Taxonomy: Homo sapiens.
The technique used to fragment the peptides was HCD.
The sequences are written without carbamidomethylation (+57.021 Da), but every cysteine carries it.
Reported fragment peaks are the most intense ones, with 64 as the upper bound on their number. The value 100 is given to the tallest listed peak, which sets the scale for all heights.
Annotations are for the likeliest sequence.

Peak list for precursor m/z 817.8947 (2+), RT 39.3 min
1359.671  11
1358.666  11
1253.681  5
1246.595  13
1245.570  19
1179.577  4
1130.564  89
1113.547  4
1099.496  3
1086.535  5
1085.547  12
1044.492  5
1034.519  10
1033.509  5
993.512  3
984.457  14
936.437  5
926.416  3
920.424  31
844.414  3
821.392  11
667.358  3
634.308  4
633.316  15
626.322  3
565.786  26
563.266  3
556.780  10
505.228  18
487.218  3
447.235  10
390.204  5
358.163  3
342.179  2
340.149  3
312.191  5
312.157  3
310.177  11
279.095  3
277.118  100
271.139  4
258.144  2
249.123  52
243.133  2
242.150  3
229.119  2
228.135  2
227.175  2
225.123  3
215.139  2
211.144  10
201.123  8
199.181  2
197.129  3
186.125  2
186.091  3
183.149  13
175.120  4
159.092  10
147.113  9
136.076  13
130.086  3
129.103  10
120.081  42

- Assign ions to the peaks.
  120.081 imm. F | 129.103 y1-18 | 130.086 y1-17 | 136.076 imm. Y | 147.113 y1 | 159.092 imm. W | 183.149 internal PL-28 | 197.129 internal LT-18 | 201.123 internal LD-28 | 211.144 internal PL | 215.139 internal LT | 225.123 internal EL-18 | 229.119 internal LD | 243.133 internal EL | 249.123 a2 | 277.118 b2 | 310.177 y2 | 312.191 internal PLT | 340.149 internal ELD-18 | 358.163 internal ELD | 390.204 b3 | 447.235 y3 | 487.218 b4-18 | 505.228 b4 | 556.780 y9-18^2 | 565.786 y9^2 | 633.316 y4 | 920.424 y7 | 984.457 b9-18 | 1033.509 y8 | 1113.547 y9-17 | 1130.564 y9 | 1358.666 y11 | 1359.671 y11+i

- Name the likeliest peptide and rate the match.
  #1 FELDPLTGEWHYK, firm, 99%

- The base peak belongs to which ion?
  At m/z 277.118 the ion is b2, which denotes the first 2 residues (FE), charge 1+.